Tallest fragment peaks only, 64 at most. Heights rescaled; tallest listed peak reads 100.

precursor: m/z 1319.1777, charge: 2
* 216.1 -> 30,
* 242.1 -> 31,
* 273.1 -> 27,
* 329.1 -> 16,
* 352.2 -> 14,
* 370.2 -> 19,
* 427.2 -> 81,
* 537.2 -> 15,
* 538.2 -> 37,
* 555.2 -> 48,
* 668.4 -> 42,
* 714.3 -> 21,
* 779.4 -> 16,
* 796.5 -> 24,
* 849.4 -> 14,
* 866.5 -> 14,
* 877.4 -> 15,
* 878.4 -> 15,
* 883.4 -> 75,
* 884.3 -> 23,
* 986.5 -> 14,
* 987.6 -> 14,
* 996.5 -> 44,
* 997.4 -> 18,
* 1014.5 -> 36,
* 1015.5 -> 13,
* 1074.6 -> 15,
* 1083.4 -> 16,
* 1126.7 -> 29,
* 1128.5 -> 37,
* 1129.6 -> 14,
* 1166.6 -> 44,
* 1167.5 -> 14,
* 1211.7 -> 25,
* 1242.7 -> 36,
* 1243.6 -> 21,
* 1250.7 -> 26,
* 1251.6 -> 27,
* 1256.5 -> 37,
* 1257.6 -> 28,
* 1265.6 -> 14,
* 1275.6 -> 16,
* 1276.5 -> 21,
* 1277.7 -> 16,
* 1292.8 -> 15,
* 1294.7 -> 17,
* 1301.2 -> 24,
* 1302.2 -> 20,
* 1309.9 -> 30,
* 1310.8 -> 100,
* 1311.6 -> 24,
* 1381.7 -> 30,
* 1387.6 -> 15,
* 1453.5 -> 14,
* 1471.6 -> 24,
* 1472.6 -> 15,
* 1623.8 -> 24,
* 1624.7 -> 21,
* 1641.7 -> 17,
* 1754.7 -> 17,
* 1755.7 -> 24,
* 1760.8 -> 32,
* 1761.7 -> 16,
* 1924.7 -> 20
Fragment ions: y2 at 242.1, y3 at 370.2, y4 at 427.2, y5 at 555.2, y6 at 668.4, y7 at 796.5, y8 at 883.4, y11 at 1166.6, y12 at 1294.7, y13 at 1381.7, y16 at 1760.8, y20++ at 1126.7, y22++ at 1211.7, y23++ at 1275.6, b2 at 216.1, b3 at 273.1, b7 at 714.3, b8 at 877.4, b9 at 1014.5, b10 at 1128.5, b11 at 1256.5, b13 at 1471.6, b15 at 1641.7, b16 at 1754.7, y3-H2O at 352.2, y5-H2O at 537.2, y5-NH3 at 538.2, y7-NH3 at 779.4, a8 at 849.4, a9 at 986.5, y9 or b9-H2O at 996.5, y15 or b15-H2O at 1623.8, precursor-H2O++ at 1309.9, y8 isotope at 884.3, b9 isotope at 1015.5, b10 isotope at 1129.6, y11 isotope at 1167.5, b11 isotope at 1257.6, b13 isotope at 1472.6, y16 isotope at 1761.7
Interpretation: SQGLSQLYHNQSQGLLSQLQGQSK[Label:13C(6)15N(2)] (confidence 99%)
Protein match: Eukaryotic translation initiation factor 4 gamma 2 (EIF4G2, P78344); Protein positions: 432-455; Measured neutral mass: 2636.341 Da; Order taken from the database: S5-L7, G14-L15, S23-K24

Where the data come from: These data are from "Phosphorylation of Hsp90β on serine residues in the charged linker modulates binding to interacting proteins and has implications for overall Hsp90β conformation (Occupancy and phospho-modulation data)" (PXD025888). Taxon: Homo sapiens. Instrument of acquisition: Orbitrap Fusion. MS2 resolution: low (0.5 m/z tolerance).